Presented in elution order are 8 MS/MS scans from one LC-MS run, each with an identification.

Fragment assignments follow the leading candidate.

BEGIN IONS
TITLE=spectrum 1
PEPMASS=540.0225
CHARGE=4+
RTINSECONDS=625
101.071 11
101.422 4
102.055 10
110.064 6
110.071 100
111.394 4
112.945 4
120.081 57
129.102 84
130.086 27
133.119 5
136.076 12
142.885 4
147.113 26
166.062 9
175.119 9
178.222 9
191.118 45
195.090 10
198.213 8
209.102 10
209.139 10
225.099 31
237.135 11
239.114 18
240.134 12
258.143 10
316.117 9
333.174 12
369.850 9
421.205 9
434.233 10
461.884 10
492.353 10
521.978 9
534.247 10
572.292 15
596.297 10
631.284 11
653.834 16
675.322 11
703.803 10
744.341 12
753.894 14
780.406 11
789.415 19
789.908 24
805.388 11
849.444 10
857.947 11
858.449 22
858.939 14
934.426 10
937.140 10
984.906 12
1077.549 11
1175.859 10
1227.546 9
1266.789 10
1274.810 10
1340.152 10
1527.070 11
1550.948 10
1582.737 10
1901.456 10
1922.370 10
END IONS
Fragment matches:
y1: 147.113
y3: 333.174
y9: 1077.549
y11^2: 653.834
y13^2: 753.894
y14^2: 789.415
y15^2: 857.947
y15^3: 572.292
y1-18: 129.102
y1-17: 130.086
y2-18: 258.143
y14-18^2: 780.406
a2: 191.118
immonium Q: 101.071
immonium E: 102.055
immonium H: 110.071
immonium F: 120.081
y15^2+i: 858.449
Call: AFSHHASLTQHQRVHSGEK 0.90
Modifications: none

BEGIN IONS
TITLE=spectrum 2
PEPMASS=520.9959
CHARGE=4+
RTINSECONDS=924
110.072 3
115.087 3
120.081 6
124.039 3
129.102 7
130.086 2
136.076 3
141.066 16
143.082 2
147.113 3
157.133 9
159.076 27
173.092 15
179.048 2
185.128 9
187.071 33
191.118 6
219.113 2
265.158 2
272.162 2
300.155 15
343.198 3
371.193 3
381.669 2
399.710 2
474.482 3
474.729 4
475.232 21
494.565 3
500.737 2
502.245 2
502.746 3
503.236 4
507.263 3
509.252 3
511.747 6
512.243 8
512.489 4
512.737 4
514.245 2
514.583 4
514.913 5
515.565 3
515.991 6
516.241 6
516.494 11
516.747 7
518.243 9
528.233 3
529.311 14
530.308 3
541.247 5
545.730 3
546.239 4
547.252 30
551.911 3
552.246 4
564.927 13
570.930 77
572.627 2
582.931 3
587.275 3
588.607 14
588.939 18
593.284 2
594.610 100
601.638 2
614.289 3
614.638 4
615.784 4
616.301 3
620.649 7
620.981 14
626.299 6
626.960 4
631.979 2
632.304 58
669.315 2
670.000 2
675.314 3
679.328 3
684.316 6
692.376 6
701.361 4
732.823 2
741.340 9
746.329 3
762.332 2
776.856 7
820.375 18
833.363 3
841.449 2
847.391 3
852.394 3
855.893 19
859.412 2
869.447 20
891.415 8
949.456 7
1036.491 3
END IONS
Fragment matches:
y1: 147.113
y4: 529.311
y4^2: 265.158
y5: 692.376
y6: 852.394
y7: 949.456
y7^2: 475.232
y8: 1036.491
y9^2: 587.275
y10^2: 615.784
y11^2: 684.316
y12^2: 741.340
y12^3: 494.565
y13^2: 776.856
y13^3: 518.243
y14^2: 820.375
y14^3: 547.252
y15^2: 855.893
y15^3: 570.930
y16^2: 891.415
y16^3: 594.610
y17^3: 632.304
y17^4: 474.482
y18^3: 675.314
b2: 187.071
b3: 300.155
b4: 371.193
y1-18: 129.102
y1-17: 130.086
y12-17^2: 732.823
b11-18^2: 514.245
a2: 159.076
a3: 272.162
a4: 343.198
p-18^4: 516.494
p-17^4: 516.747
int(AA-28): 115.087
int(AA): 143.082
int(LA-28): 157.133
int(LA): 185.128
immonium H: 110.072
immonium Y: 136.076
y17^4+i: 474.729
Call: GELAASANHGHSPC[+57.0215]YPERK 0.99
Modifications: carbamidomethylation on C14

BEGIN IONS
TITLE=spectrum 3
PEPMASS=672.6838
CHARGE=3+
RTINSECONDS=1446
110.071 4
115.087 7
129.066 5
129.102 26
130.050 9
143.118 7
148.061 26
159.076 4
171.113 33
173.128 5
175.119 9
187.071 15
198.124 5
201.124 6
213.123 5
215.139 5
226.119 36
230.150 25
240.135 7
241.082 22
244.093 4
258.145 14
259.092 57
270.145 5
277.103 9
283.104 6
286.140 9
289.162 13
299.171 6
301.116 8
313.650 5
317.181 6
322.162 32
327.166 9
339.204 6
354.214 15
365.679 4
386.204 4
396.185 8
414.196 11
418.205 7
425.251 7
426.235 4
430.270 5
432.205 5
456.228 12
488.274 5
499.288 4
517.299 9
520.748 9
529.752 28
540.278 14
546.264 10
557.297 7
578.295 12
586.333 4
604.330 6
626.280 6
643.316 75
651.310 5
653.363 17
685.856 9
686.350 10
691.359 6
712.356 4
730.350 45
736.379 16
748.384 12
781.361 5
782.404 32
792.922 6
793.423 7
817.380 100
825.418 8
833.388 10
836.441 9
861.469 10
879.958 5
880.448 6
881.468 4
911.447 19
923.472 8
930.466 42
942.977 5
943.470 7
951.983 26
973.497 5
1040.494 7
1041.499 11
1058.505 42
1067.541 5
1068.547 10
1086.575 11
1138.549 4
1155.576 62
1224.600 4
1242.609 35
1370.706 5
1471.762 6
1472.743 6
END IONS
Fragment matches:
y1: 175.119
y2: 289.162
y3: 418.205
y4: 546.264
y5: 643.316
y5^2: 322.162
y6: 730.350
y6^2: 365.679
y7: 817.380
y8: 930.466
y10: 1155.576
y10^2: 578.295
y11: 1242.609
y12: 1370.706
y12^2: 685.856
y13: 1471.762
y13^2: 736.379
y14^2: 792.922
y15^2: 836.441
y16^2: 879.958
y17^2: 923.472
y18^2: 951.983
b2: 171.113
b3: 258.145
b5: 432.205
b9: 861.469
b11: 1086.575
y5-17^2: 313.650
y9-17: 1041.499
y10-17: 1138.549
y11-18: 1224.600
y18-18^2: 942.977
y18-17^2: 943.470
b3-18: 240.135
b4-18: 327.166
b5-18: 414.196
a2: 143.118
a3: 230.150
int(SI-28): 173.128
int(PQ-28): 198.124
int(SI): 201.124
int(IT): 215.139
int(PQ): 226.119
int(EN): 244.093
int(TKS-18): 299.171
int(TKS): 317.181
int(PQI): 339.204
int(SPQI): 426.235
int(SITK): 430.270
y14^2+i: 793.423
Call: IGSSSITKSPQISSPQENR 0.99
Modifications: none

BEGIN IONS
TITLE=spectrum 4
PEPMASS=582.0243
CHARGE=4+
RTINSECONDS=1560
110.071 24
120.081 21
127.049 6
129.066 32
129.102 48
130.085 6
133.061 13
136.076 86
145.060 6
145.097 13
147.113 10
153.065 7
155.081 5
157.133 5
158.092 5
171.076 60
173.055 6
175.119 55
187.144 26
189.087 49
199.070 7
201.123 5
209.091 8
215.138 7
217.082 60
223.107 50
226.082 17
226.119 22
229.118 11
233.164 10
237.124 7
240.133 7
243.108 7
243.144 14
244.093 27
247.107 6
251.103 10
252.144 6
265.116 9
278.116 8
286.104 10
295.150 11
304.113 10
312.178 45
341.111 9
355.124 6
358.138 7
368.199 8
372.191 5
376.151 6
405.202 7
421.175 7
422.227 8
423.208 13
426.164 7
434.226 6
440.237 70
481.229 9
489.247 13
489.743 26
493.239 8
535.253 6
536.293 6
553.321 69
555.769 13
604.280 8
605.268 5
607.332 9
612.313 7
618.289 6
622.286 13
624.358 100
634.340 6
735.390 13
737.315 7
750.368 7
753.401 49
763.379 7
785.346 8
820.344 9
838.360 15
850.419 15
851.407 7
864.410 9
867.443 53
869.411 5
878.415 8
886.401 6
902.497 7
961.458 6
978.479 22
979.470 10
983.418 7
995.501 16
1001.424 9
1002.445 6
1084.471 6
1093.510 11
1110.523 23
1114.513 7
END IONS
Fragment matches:
y1: 175.119
y2: 312.178
y3: 440.237
y4: 553.321
y5: 624.358
y6: 753.401
y7: 867.443
y7^2: 434.226
y8: 995.501
y9: 1110.523
y9^2: 555.769
y10^2: 612.313
b2: 217.082
b3: 304.113
b7: 838.360
b8: 1001.424
y1-17: 158.092
y2-17: 295.150
y3-18: 422.227
y3-17: 423.208
y4-17: 536.293
y5-17: 607.332
y6-18: 735.390
y6-18^2: 368.199
y7-17: 850.419
y8-17: 978.479
y8-18^2: 489.247
y8-17^2: 489.743
y9-17: 1093.510
b2-18: 199.070
b3-18: 286.104
b7-18: 820.344
b8-18: 983.418
a2: 189.087
int(TL-28): 187.144
int(LD-28): 201.123
int(TL): 215.138
int(SY-28): 223.107
int(LD): 229.118
int(YT-28): 237.124
int(QN): 243.108
int(NK): 243.144
int(DQ): 244.093
int(YT-18): 247.107
int(SY): 251.103
int(YT): 265.116
int(YN): 278.116
int(DQN): 358.138
int(NKE): 372.191
int(SYNK): 493.239
int(YNKE): 535.253
immonium H: 110.071
immonium Y: 136.076
Call: TDSYNKEYTLDQNEALQHR 0.99
Modifications: none

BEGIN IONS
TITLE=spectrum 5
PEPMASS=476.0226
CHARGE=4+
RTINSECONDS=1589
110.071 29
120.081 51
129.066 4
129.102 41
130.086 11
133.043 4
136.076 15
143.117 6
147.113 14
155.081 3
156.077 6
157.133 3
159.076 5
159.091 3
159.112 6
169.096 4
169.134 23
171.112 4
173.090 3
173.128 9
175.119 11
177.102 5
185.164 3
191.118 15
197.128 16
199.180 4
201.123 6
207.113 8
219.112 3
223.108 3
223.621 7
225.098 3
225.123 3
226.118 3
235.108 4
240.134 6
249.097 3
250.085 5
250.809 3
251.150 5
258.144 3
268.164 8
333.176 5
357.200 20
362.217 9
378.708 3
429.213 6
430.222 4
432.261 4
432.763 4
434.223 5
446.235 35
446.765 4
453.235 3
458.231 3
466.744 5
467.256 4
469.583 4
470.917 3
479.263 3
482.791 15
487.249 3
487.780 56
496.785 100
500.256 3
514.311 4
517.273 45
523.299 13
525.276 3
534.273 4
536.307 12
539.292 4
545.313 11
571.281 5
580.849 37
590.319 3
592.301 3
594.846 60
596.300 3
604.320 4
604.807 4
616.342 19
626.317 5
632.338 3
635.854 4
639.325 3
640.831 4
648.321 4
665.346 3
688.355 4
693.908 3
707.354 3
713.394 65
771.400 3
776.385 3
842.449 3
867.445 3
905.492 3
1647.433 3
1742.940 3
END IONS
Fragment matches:
y1: 175.119
y4: 446.235
y4^2: 223.621
y5: 517.273
y6: 616.342
y7: 713.394
y7^2: 357.200
b6^2: 362.217
b9^2: 496.785
b10^2: 545.313
b11^2: 594.846
y4-17: 429.213
b9-18^2: 487.780
b10-18^2: 536.307
int(VA-28): 143.117
int(AT-18): 155.081
int(PA): 169.096
int(PV-28): 169.134
int(VA): 171.112
int(AT): 173.090
int(PV): 197.128
int(PVA): 268.164
Call: ARPLERPATPVPVAPSSR 0.90
Modifications: none

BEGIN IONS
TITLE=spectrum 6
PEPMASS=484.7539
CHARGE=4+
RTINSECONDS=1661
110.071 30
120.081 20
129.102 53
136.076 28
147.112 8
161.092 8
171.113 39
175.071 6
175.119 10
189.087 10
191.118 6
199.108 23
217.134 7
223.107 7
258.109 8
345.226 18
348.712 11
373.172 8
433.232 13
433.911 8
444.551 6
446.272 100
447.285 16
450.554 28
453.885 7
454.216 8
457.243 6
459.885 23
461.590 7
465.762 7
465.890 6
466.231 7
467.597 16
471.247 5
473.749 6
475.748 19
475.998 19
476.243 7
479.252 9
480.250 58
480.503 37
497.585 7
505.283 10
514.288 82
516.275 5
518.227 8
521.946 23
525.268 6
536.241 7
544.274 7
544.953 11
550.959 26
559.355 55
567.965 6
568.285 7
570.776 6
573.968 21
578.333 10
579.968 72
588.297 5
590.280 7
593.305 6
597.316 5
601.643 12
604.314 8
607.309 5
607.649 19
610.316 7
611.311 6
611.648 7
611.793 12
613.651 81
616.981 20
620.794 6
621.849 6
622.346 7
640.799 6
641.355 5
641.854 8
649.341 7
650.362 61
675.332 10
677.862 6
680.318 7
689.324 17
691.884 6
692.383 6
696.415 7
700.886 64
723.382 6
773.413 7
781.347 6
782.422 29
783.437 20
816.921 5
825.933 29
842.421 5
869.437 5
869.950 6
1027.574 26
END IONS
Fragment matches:
y1: 175.119
y3: 345.226
y4: 446.272
y5: 559.355
y6: 696.415
y6^2: 348.712
y8^2: 465.762
y9: 1027.574
y9^2: 514.288
y10^2: 578.333
y11^2: 621.849
y12^2: 650.362
y12^3: 433.911
y13^2: 700.886
y13^3: 467.597
y14^2: 782.422
y14^3: 521.946
y15^2: 825.933
y15^3: 550.959
y16^3: 579.968
y17^3: 613.651
b2: 199.108
b4: 373.172
b5: 536.241
b12^2: 620.794
b13^2: 689.324
b13^3: 459.885
b14^3: 497.585
y8-17^2: 457.243
y9-18^2: 505.283
y12-18^2: 641.355
y12-17^2: 641.854
y13-18^2: 691.884
y14-18^2: 773.413
y15-18^2: 816.921
b5-18: 518.227
b12-18^2: 611.793
b13-18^2: 680.318
a2: 171.113
p-18^4: 480.250
p-17^4: 480.503
int(TS-28): 161.092
int(SS): 175.071
int(TS): 189.087
immonium H: 110.071
immonium F: 120.081
immonium Y: 136.076
y11^2+i: 622.346
y13-18^2+i: 692.383
Call: PTSSYTGSKPFSHLTVAR 0.99
Modifications: none

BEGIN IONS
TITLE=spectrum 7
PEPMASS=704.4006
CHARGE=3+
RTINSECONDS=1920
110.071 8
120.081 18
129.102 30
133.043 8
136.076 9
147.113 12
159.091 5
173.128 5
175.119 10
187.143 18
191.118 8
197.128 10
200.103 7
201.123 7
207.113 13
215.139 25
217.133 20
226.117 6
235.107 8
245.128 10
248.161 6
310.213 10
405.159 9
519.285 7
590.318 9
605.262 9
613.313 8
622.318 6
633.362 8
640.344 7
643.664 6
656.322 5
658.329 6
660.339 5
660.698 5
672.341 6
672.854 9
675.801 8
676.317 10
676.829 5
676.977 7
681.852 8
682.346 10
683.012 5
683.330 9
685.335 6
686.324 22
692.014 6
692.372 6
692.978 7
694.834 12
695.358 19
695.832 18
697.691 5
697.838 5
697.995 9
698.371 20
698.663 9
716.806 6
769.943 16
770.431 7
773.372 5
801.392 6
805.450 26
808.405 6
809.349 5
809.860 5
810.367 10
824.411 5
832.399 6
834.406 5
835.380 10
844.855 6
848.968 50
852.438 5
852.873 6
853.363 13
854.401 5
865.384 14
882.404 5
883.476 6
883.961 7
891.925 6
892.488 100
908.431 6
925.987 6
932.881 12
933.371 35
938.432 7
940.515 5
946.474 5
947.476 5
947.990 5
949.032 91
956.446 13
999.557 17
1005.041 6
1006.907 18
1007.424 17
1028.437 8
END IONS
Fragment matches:
y1: 175.119
y13^2: 769.943
y14^2: 805.450
y15^2: 848.968
y16^2: 892.488
y17^2: 949.032
y18^2: 999.557
b2: 215.139
y16-18^2: 883.476
y16-17^2: 883.961
y17-17^2: 940.515
b2-18: 197.128
b3-18: 310.213
a2: 187.143
Call: LTLSSAESNPRPIVKITER 0.90
Modifications: none

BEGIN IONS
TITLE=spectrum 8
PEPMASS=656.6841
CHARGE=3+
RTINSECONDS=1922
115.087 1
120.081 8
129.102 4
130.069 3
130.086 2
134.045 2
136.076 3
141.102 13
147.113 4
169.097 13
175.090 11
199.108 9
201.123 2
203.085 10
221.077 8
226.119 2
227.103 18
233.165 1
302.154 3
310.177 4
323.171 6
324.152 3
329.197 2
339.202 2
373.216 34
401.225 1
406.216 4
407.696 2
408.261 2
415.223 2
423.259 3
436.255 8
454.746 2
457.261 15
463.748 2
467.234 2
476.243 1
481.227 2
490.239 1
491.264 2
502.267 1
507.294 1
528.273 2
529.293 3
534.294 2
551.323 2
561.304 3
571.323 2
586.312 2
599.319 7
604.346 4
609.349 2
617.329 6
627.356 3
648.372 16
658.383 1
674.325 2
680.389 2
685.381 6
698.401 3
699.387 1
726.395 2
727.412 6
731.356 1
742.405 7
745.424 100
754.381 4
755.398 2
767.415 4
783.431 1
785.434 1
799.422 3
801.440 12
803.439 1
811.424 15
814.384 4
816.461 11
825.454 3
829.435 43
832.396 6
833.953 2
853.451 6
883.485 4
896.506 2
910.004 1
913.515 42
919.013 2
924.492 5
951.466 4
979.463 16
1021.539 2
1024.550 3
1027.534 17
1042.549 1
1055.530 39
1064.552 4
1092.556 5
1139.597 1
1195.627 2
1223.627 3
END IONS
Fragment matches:
y1: 147.113
y2: 310.177
y3: 423.259
y4: 551.323
y5: 648.372
y6: 745.424
y6^2: 373.216
y7: 816.461
y8: 913.515
y8^2: 457.261
y9: 1042.549
y16^2: 833.953
y17^2: 883.485
b2: 203.085
b3: 302.154
b5: 529.293
b6: 586.312
b7: 685.381
b8: 742.405
b9: 829.435
b9^2: 415.223
b10^2: 463.748
b11: 1055.530
b11^2: 528.273
b13: 1223.627
y1-18: 129.102
y1-17: 130.086
y4-17: 534.294
y9-18: 1024.550
y10-18^2: 561.304
y18-18^2: 910.004
b9-18: 811.424
b9-18^2: 406.216
b10-18^2: 454.746
a2: 175.090
a9: 801.440
a11: 1027.534
a13: 1195.627
int(PA-28): 141.102
int(PA): 169.097
int(PE-28): 199.108
int(PQ): 226.119
int(PE): 227.103
int(PPQ): 323.171
int(PQL): 339.202
int(PPQL): 436.255
int(PAPPQ): 491.264
int(PQLY): 502.267
int(PPQLY): 599.319
int(PAPPQL): 604.346
immonium Y: 136.076
Call: MAVARGVGSPEPAPPQLYK 0.99
Modifications: none

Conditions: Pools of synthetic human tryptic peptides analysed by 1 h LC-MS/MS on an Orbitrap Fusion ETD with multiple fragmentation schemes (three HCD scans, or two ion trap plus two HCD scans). Experimental condition: run type: standard. Ions fragmented via HCD. Origin: chemical peptide synthesis.